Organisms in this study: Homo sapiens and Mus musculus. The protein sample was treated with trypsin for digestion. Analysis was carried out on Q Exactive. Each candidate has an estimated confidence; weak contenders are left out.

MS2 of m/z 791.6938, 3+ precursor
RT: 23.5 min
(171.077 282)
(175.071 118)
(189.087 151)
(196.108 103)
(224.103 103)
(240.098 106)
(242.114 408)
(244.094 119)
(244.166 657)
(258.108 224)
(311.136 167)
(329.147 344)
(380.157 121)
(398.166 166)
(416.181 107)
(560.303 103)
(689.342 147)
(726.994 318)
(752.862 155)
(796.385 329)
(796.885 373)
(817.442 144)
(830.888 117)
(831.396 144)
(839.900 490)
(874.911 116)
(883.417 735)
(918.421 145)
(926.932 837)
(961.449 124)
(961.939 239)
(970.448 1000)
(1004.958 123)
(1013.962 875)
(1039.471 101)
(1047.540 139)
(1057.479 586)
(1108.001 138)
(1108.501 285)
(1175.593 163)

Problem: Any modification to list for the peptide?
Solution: None to report.

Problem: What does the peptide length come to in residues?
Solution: 23 residues.

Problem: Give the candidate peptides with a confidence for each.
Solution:
1) ASTSSSSSSSSNQQTEKETNTPK 0.99

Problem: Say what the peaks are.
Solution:
  970.448 y18²⁺
  1013.962 y19²⁺
  926.932 y17²⁺
  883.417 y16²⁺
  244.166 y2
  1057.479 y20²⁺
  839.900 y15²⁺
  242.114 b3-H2O
  796.885 y14²⁺ iso1
  329.147 b4-H2O
  796.385 y14²⁺
  1108.501 y21²⁺ iso1
  171.077 int ST-H2O
  961.939 y18-NH3²⁺
  1175.593 y10
  752.862 y13²⁺
  189.087 int ST
  689.342 y6
  918.421 y17-NH3²⁺
  817.442 y7
  831.396 y15-H2O²⁺ iso1
  1047.540 y9
  1108.001 y21²⁺
  961.449 y18-H2O²⁺
  1004.958 y19-H2O²⁺
  175.071 int SS
  830.888 y15-H2O²⁺
  874.911 y16-NH3²⁺
  416.181 b5-H2O
  560.303 y5

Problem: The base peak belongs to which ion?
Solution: That peak, m/z 970.448, is y18²⁺: the last 18 residues (SSSSSSNQQTEKETNTPK), charge 2+.